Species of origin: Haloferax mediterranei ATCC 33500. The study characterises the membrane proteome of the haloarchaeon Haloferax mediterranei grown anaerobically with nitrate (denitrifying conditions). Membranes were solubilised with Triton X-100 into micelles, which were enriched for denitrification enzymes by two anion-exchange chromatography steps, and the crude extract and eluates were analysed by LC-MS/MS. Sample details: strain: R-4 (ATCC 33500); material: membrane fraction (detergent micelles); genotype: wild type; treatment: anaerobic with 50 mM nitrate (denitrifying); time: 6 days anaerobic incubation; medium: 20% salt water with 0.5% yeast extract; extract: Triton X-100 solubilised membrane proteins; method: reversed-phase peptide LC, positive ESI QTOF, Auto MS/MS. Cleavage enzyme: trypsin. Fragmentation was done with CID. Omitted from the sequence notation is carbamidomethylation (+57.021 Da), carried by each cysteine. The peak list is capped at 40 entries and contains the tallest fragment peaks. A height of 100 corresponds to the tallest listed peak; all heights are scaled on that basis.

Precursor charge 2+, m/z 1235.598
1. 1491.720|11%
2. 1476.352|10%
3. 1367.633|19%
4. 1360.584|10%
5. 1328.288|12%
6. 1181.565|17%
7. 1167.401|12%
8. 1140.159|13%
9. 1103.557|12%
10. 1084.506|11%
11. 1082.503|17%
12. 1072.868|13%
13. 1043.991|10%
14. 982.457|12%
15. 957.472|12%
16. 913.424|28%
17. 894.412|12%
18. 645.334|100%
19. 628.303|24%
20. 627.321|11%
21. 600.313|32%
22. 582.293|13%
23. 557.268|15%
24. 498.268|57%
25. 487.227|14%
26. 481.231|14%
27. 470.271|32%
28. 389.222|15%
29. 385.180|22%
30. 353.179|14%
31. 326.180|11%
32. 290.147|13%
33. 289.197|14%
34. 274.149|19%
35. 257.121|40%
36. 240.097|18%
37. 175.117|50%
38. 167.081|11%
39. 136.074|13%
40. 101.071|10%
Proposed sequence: GAQQLFPDVFGEVTSDTQLFDR
P(correct): 0.90
Modified residues: none
Chemical formula: C110H164N28O37
Calculated mass: 2469.1812 Da
Explained intensity: 63%
Cleavages seen: 10 of 21
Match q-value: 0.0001
Protein's organism: Haloferax mediterranei
Precursor neutral mass: 2469.181 Da
Labelled peaks: 101.07 is a2 | 175.12 is y1 | 240.10 is b3-NH3 | 257.12 is b3 | 290.15 is y2 | 385.18 is b4 | 470.27 is a5 | 481.23 is b5-NH3 | 498.27 is b5 | 627.32 is b6-H2O | 628.30 is b6-NH3 | 645.33 is b6 | 894.41 is y7 | 913.42 is y16++ | 1082.50 is y9 | 1103.56 is b10 | 1181.57 is y10 | 1367.63 is y12